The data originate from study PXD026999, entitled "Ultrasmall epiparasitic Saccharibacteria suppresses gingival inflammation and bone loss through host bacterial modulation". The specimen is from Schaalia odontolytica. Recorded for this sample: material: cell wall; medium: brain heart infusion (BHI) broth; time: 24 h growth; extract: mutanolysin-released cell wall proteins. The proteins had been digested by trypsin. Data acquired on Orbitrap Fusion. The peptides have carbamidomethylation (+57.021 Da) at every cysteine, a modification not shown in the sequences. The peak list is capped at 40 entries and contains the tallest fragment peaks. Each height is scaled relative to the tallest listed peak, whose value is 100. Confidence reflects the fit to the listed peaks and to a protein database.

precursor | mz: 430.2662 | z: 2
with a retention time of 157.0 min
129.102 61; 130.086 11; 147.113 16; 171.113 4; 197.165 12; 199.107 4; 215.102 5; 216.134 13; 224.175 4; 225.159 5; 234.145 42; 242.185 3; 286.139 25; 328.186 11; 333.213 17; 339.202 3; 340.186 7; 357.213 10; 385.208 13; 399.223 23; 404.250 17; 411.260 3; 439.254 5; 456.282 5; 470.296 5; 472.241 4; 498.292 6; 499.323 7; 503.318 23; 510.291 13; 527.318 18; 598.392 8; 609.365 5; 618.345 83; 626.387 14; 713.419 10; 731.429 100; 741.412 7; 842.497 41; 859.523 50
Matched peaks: 147.113 [y1] | 234.145 [y2] | 333.213 [y3] | 404.250 [y4] | 503.318 [y5] | 618.345 [y6] | 731.429 [y7] | 242.185 [b2] | 357.213 [b3] | 456.282 [b4] | 527.318 [b5] | 626.387 [b6] | 713.419 [b7] | 129.102 [y1-H2O] | 130.086 [y1-NH3] | 216.134 [y2-H2O] | 224.175 [b2-H2O] | 225.159 [b2-NH3] | 339.202 [b3-H2O] | 340.186 [b3-NH3] | 439.254 [b4-NH3] | 510.291 [b5-NH3] | 609.365 [b6-NH3] | 499.323 [a5] | 598.392 [a6] | 859.523 [precursor] | 171.113 [internal VA] | 215.102 [internal DV] | 286.139 [internal DVA] | 328.186 [internal LDV] | 385.208 [internal DVAV] | 399.223 [internal LDVA]
Peptide candidates:
  KLDVAVSK 99%
Molecular formula: C38H70N10O12; Calculated monoisotopic mass: 858.5175 Da; Explained intensity: 88%; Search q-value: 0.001